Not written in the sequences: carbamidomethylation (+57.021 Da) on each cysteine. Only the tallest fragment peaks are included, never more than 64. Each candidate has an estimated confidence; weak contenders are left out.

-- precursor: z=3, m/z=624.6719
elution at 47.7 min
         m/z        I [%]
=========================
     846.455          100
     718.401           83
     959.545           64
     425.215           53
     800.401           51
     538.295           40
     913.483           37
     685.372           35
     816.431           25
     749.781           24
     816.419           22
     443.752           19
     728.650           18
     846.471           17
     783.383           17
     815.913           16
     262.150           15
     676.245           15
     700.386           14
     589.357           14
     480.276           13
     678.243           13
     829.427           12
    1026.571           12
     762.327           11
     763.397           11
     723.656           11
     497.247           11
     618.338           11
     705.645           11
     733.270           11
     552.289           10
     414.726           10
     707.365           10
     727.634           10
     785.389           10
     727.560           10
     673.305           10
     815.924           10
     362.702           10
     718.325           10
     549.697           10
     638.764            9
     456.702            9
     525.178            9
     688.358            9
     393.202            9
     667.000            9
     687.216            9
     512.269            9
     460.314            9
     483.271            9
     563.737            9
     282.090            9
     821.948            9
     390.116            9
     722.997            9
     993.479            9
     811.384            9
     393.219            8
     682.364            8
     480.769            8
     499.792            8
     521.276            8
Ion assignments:
460.314  y4
589.357  y5 +E
718.401  y6 +E
846.455  y7 +Q
959.545  y8 +L
480.276  y8++
815.924  y14++
800.401  b7
913.483  b8 +L
1026.571  b9 +L
763.397  b13++
700.386  y6-H2O
829.427  y7-NH3
414.726  y7-H2O++
Call: LKPMDQSLLQEELLSK
Estimated confidence: 0.99
Modifications: none | Mass error: -7.2 ppm | Share of listed intensity explained: 40% | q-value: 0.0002 | From protein: Uncharacterized protein (NEF87_004051, A0ABY6HWK5) | Neutral mass: 1870.994 Da

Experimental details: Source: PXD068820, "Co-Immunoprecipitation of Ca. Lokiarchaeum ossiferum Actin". Taxon: Candidatus Lokiarchaeum ossiferum. Sample details: material: formaldehyde-crosslinked cell lysate; treatment: IgG beads (control); extract: immunoprecipitation, on-bead digest. Proteolysis was carried out with trypsin. The peptides were measured on timsTOF HT.